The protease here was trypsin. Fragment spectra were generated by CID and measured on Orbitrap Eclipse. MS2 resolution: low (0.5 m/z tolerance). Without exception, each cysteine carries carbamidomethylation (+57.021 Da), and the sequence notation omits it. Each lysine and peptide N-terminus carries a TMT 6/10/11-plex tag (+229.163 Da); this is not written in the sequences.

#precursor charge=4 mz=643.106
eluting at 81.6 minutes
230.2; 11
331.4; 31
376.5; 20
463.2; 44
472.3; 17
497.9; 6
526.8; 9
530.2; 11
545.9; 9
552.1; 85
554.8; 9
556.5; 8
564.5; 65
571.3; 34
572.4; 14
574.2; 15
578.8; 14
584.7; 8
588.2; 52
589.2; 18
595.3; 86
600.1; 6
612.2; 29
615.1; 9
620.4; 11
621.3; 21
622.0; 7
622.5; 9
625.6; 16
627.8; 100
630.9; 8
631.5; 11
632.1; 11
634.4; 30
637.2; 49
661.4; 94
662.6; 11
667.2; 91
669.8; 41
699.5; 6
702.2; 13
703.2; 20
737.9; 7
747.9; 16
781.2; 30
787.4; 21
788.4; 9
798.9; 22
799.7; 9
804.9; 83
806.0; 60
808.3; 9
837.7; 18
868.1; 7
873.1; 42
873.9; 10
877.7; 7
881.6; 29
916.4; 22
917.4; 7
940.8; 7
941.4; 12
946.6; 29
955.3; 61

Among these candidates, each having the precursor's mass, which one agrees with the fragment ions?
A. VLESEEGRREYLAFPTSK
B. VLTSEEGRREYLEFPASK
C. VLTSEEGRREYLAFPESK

The peptide is VLESEEGRREYLAFPTSK (A). Series b and y, matched ions: 22 for A, 6 for B and 8 for C.

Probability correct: 99%
Peaks accounted for:
ion	m/z
y2	463.2
y4	661.4
y4^2	331.4
y5	808.3
y11^2	798.9
y12^3	552.1
y13^3	595.3
y15^3	667.2
y17^3	747.9
b3	571.3
b5	787.4
b6	916.4
b13^2	881.6
b13^3	588.2
b14^2	955.3
b14^3	637.2
b16^3	703.2
y3 or b12^3	564.5
b3 13C	572.4
y4 13C	662.6
b5 13C	788.4
b6 13C	917.4